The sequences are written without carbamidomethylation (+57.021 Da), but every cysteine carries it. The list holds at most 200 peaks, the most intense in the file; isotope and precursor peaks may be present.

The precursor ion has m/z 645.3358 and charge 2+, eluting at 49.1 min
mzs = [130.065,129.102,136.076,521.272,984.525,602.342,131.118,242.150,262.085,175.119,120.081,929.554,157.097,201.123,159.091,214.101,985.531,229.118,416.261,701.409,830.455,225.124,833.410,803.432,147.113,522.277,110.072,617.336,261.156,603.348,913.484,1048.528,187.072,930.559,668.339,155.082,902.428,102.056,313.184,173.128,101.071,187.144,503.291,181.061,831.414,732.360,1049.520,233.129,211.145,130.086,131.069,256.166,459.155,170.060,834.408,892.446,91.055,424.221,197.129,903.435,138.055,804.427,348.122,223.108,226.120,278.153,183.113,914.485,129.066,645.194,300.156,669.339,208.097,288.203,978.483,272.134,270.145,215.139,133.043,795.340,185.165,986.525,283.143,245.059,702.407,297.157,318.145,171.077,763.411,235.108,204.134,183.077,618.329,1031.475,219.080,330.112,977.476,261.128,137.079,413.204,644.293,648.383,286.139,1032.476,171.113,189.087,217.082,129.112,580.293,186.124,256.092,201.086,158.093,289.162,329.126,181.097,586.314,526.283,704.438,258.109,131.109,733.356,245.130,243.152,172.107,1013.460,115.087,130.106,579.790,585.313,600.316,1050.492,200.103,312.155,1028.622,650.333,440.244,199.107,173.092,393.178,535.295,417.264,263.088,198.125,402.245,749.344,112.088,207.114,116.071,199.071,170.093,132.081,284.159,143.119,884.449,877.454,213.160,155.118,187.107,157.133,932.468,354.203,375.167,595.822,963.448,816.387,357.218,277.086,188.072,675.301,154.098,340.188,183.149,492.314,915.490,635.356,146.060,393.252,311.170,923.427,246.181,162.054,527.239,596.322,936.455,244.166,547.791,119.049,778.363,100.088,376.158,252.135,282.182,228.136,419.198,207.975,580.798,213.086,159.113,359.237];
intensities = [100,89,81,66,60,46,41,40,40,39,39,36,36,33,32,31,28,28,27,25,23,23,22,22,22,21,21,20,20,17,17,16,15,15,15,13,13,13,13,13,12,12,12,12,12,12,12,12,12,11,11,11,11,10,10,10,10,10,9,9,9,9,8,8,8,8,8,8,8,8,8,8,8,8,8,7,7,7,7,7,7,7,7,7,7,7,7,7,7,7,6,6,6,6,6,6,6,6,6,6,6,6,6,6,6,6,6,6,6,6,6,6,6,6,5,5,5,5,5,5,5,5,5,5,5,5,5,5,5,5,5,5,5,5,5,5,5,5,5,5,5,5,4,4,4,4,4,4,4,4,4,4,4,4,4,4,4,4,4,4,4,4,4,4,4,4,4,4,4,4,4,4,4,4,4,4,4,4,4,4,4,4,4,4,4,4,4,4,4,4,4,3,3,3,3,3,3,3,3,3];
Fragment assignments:
984.525  y9-CH4SO+
602.342  y5+
242.150  b2+
175.119  y1+
159.091  immonium W
985.531  y9-CH4SO+ iso1
416.261  y4+
701.409  y6+
830.455  y7+
225.124  b2-NH3+
603.348  y5+ iso1
913.484  y8-CH4SO+
1048.528  y9+
102.056  immonium E
313.184  b3+
101.071  immonium Q
914.485  y8-CH4SO+ iso1
288.203  y2+
978.483  y8+ iso1
702.407  y6+ iso1
977.476  y8+
129.112  immonium R
580.293  y10-H2O++ iso1
158.093  y1-NH3+
243.152  b2+ iso1
579.790  y10-H2O++
585.313  y5-NH3+
417.264  y4+ iso1
112.088  immonium R-NH3
915.490  y8-CH4SO+ iso2
580.798  y10-H2O++ iso2
359.237  y3+
Candidate: IQAM(+15.99)EVWGALR
ID confidence: 99%
Close rivals: -
Mods: oxidation on M4
Chemical formula: C57H92N16O16S
Mass error: -2.1 ppm
Share of listed intensity explained: 23%
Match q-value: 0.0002
Source protein: Beta-hexosaminidase (RRG08_019546, A0AAE0YYM1)
Residues: 157-167
Taxon: Elysia crispata
Precursor neutral mass: 1288.657 Da
Order taken from the database: I1-Q2

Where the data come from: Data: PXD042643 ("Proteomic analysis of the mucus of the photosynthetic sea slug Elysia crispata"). Species: Elysia crispata. The study characterises the protein composition of mucus secreted by the photosynthetic sea slug Elysia crispata. Mucus was collected from laboratory-reared adults as three pooled samples (seven animals each) to assess sampling reproducibility and annotate mucus protein functions. The sample: material: mucus; time: adult. The proteins had been digested by trypsin. Spectra were recorded on Q Exactive using HCD fragmentation.